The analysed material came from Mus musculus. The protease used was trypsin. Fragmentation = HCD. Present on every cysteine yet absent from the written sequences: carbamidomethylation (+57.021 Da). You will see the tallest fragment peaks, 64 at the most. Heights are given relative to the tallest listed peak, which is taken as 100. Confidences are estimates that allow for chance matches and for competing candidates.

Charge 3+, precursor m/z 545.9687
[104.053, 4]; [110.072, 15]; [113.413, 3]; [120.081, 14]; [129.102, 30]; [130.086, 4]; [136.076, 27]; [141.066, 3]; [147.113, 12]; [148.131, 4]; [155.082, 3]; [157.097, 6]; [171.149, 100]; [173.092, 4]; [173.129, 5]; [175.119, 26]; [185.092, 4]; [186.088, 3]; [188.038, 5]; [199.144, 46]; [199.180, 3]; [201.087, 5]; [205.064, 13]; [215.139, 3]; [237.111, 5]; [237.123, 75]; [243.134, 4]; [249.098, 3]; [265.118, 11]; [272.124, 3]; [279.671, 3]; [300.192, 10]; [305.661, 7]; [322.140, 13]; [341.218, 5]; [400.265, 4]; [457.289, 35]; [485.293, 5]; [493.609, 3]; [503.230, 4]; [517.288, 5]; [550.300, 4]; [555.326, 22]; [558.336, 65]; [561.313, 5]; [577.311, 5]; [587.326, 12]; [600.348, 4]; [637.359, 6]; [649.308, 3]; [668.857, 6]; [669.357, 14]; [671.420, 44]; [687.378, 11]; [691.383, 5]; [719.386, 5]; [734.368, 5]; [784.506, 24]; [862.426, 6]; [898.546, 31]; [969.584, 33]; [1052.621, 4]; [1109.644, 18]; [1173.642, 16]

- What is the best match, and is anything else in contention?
  #1 VVTYGM[Oxidation]ANLLTGPKR - high, 99%

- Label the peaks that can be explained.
  y1 (175.119), y3 (400.265), y4 (457.289), y5 (558.336), y5^2+ (279.671), y6 (671.420), y7 (784.506), y8 (898.546), y9 (969.584), y9^2+ (485.293), y11 (1173.642), y11^2+ (587.326), y12^2+ (668.857), y13^2+ (719.386), b2 (199.144), b3 (300.192), y10-CH4SO (1052.621), y10-NH3^2+ (550.300), y11-CH4SO (1109.644), y11-CH4SO^2+ (555.326), y13-CH4SO^2+ (687.378), a2 (171.149), internal GP (155.082), internal AN (186.088), internal GM[Oxidation] (205.064), internal LT (215.139), internal TY-CO (237.123), internal TY (265.118), internal TYG (322.140), internal NLL (341.218), imm(M) (104.053), imm(Y) (136.076)

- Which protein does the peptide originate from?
  Synaptic vesicle membrane protein VAT-1 homolog (Vat1, Q62465), residues 295 to 309.

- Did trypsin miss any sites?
  The peptide has 1, after K14.

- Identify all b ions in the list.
  b2 and b3.